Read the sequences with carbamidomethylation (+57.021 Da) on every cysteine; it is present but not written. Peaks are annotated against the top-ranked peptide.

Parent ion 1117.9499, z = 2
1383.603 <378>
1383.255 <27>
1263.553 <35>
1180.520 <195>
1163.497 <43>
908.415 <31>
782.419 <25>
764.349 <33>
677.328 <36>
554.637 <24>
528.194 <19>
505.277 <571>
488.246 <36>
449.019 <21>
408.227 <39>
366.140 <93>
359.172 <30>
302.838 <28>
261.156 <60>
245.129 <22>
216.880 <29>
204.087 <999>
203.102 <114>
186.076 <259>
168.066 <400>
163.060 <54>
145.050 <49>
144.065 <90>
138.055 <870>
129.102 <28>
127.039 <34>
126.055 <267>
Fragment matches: 261.156 (y2), 408.227 (y3), 505.277 (y4), 677.328 (y6), 764.349 (y7), 908.415 (y9), 129.102 (y1-H2O), 488.246 (y4-NH3), 245.129 (a3), 138.055 (ox HexNAc fragment), 144.065 (ox HexNAc fragment), 168.066 (ox HexNAc-2H2O), 186.076 (ox HexNAc-H2O), 204.087 (ox HexNAc), 366.140 (ox HexHexNAc), 528.194 (ox Hex2HexNAc), 1180.520 (Y0), 1383.603 (Y1), 359.172 (int(PFN))
Candidates:
1) GTN[Glycan:HexNAc2Hex4]GSSGDPFNK [good, 90%]
PTMs: an N-glycan of composition HexNAc2Hex4 on N3 | Chemical formula: C88H139N17O50 | Calculated monoisotopic mass: 2233.8857 Da | Explained intensity: 85% | Cleavages seen: 6 of 11 | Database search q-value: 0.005 | Measured neutral mass: 2233.885 Da

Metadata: Digestion: trypsin. Spectrometer: Q Exactive HF.